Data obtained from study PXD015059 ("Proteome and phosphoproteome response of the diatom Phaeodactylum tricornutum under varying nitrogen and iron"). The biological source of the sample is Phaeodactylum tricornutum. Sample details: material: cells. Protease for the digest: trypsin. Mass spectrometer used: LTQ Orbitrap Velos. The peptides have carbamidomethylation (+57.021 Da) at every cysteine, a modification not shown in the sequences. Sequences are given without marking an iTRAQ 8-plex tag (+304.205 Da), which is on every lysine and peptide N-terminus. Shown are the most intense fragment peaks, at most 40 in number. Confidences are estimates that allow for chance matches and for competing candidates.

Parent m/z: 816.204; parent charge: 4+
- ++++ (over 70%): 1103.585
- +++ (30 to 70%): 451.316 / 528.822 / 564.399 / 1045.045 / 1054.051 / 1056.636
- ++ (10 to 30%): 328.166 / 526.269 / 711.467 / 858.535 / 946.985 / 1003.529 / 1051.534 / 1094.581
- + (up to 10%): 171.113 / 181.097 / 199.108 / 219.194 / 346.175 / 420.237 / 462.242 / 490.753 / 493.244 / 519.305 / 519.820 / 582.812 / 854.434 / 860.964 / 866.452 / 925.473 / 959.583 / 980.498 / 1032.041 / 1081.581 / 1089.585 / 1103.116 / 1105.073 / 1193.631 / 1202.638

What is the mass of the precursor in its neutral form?
Using (m/z − 1.00728) × 4, the mass is 3260.787 Da.

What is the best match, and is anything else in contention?
1. DVFAEGGALAEISRGDLTVPTFFLK: 99%

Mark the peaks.
171.113 internal PT-CO | 181.097 internal PT-H2O | 199.108 internal PT | 328.166 internal PTF-H2O | 346.175 internal PTF | 420.237 b_1 | 451.316 y_1 | 493.244 internal PTFF | 519.305 b_2 | 519.820 y_6-H2O(2+) | 528.822 y_6(2+) | 564.399 y_2 | 711.467 y_3 | 858.535 y_4 | 860.964 b_14(2+) | 866.452 b_5 | 946.985 b_16(2+) | 959.583 y_5 | 980.498 b_7 | 1003.529 b_17(2+) | 1045.045 b_18-H2O(2+) | 1051.534 b_8 | 1054.051 b_18(2+) | 1056.636 y_6 | 1094.581 b_19-H2O(2+) | 1103.585 b_19(2+) | 1193.631 b_21-H2O(2+) | 1202.638 b_21(2+)

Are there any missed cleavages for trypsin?
Yes: after R14 (1 in all).